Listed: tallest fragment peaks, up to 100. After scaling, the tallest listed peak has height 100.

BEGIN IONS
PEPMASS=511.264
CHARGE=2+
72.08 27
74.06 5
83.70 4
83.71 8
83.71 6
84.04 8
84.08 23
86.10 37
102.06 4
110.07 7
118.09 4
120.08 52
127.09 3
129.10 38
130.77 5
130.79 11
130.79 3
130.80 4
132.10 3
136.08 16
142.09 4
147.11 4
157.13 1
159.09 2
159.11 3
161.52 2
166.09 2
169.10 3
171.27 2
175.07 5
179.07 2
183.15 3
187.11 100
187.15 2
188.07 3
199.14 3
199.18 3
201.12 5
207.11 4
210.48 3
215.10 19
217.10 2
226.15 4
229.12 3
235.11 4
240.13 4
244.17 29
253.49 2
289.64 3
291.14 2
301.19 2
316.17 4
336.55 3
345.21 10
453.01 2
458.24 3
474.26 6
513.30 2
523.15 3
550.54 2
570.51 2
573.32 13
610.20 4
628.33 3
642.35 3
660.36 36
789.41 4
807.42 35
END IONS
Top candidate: DVFSVETPK
Posterior probability: 99%
Modifications: none | Elemental formula: C46H72N10O16 | Calculated mass: 1020.5128 Da | Cleavages seen: 7 of 8 | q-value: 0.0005 | Protein: Microtubule-actin cross-linking factor 1, isoforms 1/2/3/4/5 (MACF1, Q9UPN3) | Organism: Homo sapiens | Measured neutral mass: 1020.513 Da | Order not fixed by the main ion series: D1-V2
Fragment matches:
| m/z | ion |
|---|---|
| 147.11 | y1 |
| 244.17 | y2 |
| 345.21 | y3 |
| 474.26 | y4 |
| 573.32 | y5 |
| 660.36 | y6 |
| 807.42 | y7 |
| 215.10 | b2 |
| 129.10 | y1-H2O |
| 226.15 | y2-H2O |
| 229.12 | y4-NH3++ |
| 642.35 | y6-H2O |
| 789.41 | y7-H2O |
| 187.11 | a2 |
| 207.11 | internal FS-CO |
| 217.10 | internal FS-H2O |
| 235.11 | internal FS |
| 72.08 | imm(V) |
| 74.06 | imm(T) |
| 84.04 | imm(E-H2O) |
| 84.08 | imm(K-NH3) |
| 102.06 | imm(E) |
| 120.08 | imm(F) |

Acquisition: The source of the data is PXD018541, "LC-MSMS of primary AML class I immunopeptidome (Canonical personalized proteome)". The material is from Homo sapiens. Conditions of this sample: material: leukemic blasts; clinical group: acute myeloid leukemia; extract: MHC class I peptides. No protease digestion was performed before the peptides were measured. MS/MS acquired on Q Exactive HF.